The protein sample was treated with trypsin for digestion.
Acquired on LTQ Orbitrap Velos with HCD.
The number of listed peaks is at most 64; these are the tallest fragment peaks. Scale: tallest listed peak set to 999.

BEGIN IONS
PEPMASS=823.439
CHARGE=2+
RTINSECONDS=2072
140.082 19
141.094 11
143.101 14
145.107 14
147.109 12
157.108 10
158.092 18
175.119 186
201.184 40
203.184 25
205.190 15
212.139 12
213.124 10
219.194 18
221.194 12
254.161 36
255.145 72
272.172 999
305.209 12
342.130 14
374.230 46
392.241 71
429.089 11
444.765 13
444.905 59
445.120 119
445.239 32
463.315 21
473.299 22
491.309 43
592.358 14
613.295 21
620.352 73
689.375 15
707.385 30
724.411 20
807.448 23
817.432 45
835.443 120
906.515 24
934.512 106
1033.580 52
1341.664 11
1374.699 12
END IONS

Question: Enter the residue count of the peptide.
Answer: Number of residues: 12.

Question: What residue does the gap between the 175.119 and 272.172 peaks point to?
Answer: For a gap of 97.053, the match is proline (P), with residue mass 97.053.

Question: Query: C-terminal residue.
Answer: Arginine, written R.

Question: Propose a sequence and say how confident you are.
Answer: [+304.2054]-SVESQVVPEDPR, probability 0.99

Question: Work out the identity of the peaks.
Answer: 157.108 (y1-H2O), 158.092 (y1-NH3), 175.119 (y1), 254.161 (y2-H2O), 255.145 (y2-NH3), 272.172 (y2), 305.209 (cleaved tag), 342.130 (internal PED), 392.241 (b1), 463.315 (a2), 473.299 (b2-H2O), 491.309 (b2), 592.358 (a3), 613.295 (y5), 620.352 (b3), 689.375 (b4-H2O), 707.385 (b4), 807.448 (a5), 817.432 (b5-H2O), 835.443 (b5), 906.515 (a6), 934.512 (b6), 1033.580 (b7), 1374.699 (b10)

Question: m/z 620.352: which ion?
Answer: m/z 620.352: b3, the first 3 residues (SVE), charge 1+.